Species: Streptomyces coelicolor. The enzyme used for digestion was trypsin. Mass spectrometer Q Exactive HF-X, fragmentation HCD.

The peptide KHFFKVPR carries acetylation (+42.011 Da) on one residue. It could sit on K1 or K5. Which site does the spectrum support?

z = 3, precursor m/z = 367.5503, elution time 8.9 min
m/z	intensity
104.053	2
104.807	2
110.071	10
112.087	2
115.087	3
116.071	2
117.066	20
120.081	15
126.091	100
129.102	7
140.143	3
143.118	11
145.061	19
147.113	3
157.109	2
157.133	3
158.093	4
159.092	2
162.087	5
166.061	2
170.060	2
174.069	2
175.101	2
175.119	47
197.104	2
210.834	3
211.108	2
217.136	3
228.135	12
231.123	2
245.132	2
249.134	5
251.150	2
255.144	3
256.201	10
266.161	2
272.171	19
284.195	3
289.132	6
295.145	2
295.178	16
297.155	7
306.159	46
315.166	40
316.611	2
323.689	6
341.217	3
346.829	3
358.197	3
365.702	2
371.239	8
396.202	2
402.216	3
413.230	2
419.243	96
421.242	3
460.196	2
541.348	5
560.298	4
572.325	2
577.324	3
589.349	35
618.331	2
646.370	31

With the modification on K5 there is a fit to b2 at 266.161, y4 at 541.348 and b4 at 560.298; with it on K1 there is not. KHFFK(ac)VPR, modified at K5.

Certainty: 0.99
Annotation: K(ac)-NH3 immonium = 126.091 | y1 = 175.119 | y2 = 272.171 | F immonium = 120.081 | K(ac) immonium = 143.118 | H immonium = 110.071 | y3 = 371.239 | y4 = 541.348 | b2-NH3 = 249.134 | y1-NH3 = 158.093 | b4 = 560.298 | y2-NH3 = 255.144 | b2 = 266.161 | y1-H2O = 157.109 | b3 = 413.230 | b5++ = 365.702 | R-NH3 immonium = 112.087 | b3-NH3 = 396.202